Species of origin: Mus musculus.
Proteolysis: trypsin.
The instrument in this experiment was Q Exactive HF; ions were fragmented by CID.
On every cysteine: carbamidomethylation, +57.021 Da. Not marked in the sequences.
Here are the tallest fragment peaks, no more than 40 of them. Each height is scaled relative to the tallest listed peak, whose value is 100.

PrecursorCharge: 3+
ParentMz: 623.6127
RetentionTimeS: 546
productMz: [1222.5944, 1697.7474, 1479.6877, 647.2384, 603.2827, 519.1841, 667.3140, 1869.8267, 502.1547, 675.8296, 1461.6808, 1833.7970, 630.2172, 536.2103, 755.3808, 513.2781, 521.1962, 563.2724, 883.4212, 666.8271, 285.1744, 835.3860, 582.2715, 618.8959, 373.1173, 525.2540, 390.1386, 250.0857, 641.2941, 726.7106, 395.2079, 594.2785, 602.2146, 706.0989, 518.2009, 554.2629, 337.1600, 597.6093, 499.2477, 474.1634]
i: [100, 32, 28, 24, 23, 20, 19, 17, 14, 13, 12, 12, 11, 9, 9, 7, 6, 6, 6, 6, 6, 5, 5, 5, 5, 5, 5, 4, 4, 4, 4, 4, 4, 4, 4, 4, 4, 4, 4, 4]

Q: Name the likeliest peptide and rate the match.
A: GNW(diox)EQPQNQNQTQHK
Confidence in the match: probable, 85%

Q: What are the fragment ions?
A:
y4	513.28
y6	755.38
y7	883.42
y8^2	499.25
y9^2	563.27
y10	1222.59
y11^2	675.83
y12	1479.69
y13	1697.75
b3	390.14
b4	519.18
b5	647.24
y3-17	395.21
y9-18^2	554.26
y10-17^2	603.28
y11-18^2	666.83
y11-17^2	667.31
y12-18	1461.68
b3-17	373.12
b4-17	502.15
b5-17	630.22

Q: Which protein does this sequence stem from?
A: Ubiquitin-associated protein 2-like (Ubap2l, Q80X50), residues 12 to 26; number of other genes with the same peptide: 1.

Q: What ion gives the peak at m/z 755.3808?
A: What appears at m/z 755.3808 is y6, namely the last 6 residues (NQTQHK), charge 1+.

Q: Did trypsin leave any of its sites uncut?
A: The peptide contains none.

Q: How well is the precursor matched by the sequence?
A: That is an error of -1.9 ppm, since the calculated m/z is 623.6139.